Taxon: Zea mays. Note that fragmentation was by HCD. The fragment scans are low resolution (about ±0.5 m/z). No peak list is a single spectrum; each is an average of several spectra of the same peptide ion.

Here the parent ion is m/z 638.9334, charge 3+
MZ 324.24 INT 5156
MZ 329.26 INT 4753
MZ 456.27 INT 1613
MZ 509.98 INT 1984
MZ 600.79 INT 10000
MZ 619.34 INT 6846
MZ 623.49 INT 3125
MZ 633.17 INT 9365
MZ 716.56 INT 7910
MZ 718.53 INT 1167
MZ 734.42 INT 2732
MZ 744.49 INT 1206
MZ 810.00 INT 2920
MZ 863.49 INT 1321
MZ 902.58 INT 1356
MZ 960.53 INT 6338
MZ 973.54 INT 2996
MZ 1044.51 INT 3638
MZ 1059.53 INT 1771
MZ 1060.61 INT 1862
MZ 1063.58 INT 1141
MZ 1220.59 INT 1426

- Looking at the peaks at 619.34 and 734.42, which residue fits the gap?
  gap=115.08; residue=aspartate (D); residue mass=115.03

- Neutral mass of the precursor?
  The neutral mass is 1913.778 Da, from (m/z − 1.00728) × 3.

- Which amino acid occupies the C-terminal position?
  That is arginine (R).

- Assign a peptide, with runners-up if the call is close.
  1) DHAC[Carbamidomethyl]WERPEDMDTPR | very strong, 99%

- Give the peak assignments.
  {"b3": 324.24, "a4": 456.27, "y14 3+": 600.79, "y5": 619.34, "y10 2+": 623.49, "parent-H2O 3+": 633.17, "y11 2+": 716.56, "y6": 734.42, "y7": 863.49, "y8": 960.53}

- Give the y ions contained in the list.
  y5, y6, y7, y8, y10, y11 and y14.

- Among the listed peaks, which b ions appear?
  b3.